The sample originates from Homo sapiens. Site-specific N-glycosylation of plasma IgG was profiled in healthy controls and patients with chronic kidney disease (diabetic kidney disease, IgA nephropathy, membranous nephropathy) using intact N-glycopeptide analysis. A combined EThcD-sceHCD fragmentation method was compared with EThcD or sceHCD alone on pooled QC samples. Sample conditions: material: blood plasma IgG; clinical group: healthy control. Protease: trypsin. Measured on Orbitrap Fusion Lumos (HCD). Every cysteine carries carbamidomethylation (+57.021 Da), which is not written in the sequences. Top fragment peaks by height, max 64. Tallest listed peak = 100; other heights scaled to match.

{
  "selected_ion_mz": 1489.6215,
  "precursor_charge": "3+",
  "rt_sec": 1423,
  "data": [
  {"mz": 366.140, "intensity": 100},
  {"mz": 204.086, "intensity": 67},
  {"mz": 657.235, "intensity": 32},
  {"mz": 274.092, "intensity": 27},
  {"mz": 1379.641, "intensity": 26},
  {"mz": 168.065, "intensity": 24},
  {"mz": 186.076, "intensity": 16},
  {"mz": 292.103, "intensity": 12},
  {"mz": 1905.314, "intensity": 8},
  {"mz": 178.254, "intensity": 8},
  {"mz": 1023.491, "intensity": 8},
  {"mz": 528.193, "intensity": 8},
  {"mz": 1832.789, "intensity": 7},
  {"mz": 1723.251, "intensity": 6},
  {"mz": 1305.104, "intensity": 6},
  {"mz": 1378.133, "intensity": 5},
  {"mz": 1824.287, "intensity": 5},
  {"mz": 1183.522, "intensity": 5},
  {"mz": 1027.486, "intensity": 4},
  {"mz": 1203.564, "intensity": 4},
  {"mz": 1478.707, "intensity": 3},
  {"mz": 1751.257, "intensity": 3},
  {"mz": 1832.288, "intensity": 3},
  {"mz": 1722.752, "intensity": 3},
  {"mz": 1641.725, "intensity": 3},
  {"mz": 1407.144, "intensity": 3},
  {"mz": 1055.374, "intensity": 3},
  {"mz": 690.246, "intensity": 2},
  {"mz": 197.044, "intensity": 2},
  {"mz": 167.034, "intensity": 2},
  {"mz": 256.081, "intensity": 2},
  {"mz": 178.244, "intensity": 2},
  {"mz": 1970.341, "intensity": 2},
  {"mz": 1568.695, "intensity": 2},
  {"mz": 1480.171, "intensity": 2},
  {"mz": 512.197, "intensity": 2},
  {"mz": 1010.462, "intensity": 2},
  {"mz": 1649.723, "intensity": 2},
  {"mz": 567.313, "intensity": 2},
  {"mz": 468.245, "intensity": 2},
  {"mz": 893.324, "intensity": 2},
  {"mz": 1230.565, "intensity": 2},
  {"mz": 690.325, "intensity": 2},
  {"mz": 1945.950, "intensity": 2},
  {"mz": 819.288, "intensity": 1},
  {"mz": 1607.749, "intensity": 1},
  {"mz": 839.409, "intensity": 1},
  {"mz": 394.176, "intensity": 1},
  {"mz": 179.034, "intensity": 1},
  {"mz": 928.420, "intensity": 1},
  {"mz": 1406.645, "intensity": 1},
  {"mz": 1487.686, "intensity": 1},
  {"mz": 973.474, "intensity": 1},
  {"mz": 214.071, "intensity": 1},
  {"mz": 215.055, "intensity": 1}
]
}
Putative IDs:
* N[Glycan:HexNAc4Hex5Fuc1NeuAc1]VSCPQLEVPVCPSGFQLSCK at M+1 (90%)
Modified residues: an N-glycan of composition HexNAc4Hex5Fuc1NeuAc1 on N1 | Calculated monoisotopic mass: 4464.8527 Da | Share of listed intensity explained: 84% | Backbone bonds with an ion: 8 of 20 | Protein: von Willebrand factor (VWF, P04275) | Residues: 2546-2566 | Species: Homo sapiens | Measured neutral mass: 4465.843 Da (M+1 peak) | Residues the ladder does not order: N1-C4, P5-L7, P10-V11, P13-S14, G15-L18, S19-K21
Ion assignments: 366.140 (oxonium HexHexNAc), 204.086 (oxonium HexNAc), 657.235 (oxonium HexHexNAcNeuAc), 274.092 (oxonium NeuAc-H2O), 1379.641 (y12), 168.065 (oxonium HexNAc-2H2O), 186.076 (oxonium HexNAc-H2O), 292.103 (oxonium NeuAc), 1023.491 (y9), 528.193 (oxonium Hex2HexNAc), 1305.104 (Y1++), 1378.133 (Y1+Fuc++), 1183.522 (y10), 1027.486 (b9), 1203.564 (Y0++), 1478.707 (y13), 1407.144 (Y2++ isotope), 1568.695 (Y4++), 512.197 (oxonium HexHexNAcFuc), 1010.462 (b9-NH3), 1649.723 (Y5++), 567.313 (PQLEV internal), 468.245 (PQLE internal), 690.325 (y12++), 1945.950 (y17), 1607.749 (y14), 839.409 (y7), 394.176 (y3), 928.420 (b8), 1406.645 (Y2++), 973.474 (y17++)